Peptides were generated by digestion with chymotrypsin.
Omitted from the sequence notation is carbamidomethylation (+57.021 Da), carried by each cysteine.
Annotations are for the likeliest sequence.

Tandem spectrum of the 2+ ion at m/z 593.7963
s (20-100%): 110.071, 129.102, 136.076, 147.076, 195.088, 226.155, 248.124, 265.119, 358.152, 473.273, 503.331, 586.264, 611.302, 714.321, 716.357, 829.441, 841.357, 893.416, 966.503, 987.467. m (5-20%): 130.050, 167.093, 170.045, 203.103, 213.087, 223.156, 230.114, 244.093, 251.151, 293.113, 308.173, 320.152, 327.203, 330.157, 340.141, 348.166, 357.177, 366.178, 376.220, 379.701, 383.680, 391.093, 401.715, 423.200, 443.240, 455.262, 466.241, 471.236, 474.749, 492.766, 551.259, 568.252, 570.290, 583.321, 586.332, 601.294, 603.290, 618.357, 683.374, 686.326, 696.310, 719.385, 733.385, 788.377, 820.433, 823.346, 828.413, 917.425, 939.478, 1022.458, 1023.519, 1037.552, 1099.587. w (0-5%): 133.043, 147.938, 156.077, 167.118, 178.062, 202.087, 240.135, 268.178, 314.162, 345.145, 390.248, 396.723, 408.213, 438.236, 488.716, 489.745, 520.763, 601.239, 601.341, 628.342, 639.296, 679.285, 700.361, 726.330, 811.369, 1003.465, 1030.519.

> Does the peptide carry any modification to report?
No, there is none to report.

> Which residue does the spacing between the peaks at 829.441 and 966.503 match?
The spacing of 137.062 matches histidine (H), whose residue mass is 137.059.

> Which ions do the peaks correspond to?
147.076 → y1 +Q
248.124 → y2 +T
376.220 → y3 +K
473.273 → y4 +P
716.357 → y6 +DQ
829.441 → y7 +L
966.503 → y8 +H
1023.519 → y9 +G
358.152 → b3 +YGH
471.236 → b4 +L
586.264 → b5 +D
714.321 → b6 +Q
811.369 → b7 +P
939.478 → b8 +K
520.763 → b9(2+) +T
130.050 → y1-NH3
230.114 → y2-H2O
455.262 → y4-H2O
583.321 → y5-H2O
474.749 → y8-H2O(2+)
340.141 → b3-H2O
568.252 → b5-H2O
696.310 → b6-H2O
330.157 → a3
443.240 → a4
686.326 → a6
167.093 → int(GH-CO)
195.088 → int(GH)
223.156 → int(HL-CO)
226.155 → int(PK)
244.093 → int(DQ)
251.151 → int(HL)
308.173 → int(GHL)
327.203 → int(PKT)
357.177 → int(LDQ)
366.178 → int(HLD)
423.200 → int(GHLD)
110.071 → Imm-H
136.076 → Imm-Y

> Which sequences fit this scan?
YGHLDQPKTQ
How sure: near certain

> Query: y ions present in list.
y1, y2, y3, y4, y6, y7, y8 and y9.

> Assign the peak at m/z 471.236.
The ion observed at m/z 471.236 is b4. It represents the first 4 residues (YGHL), charge 1+.

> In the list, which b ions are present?
b3, b4, b5, b6, b7, b8 and b9.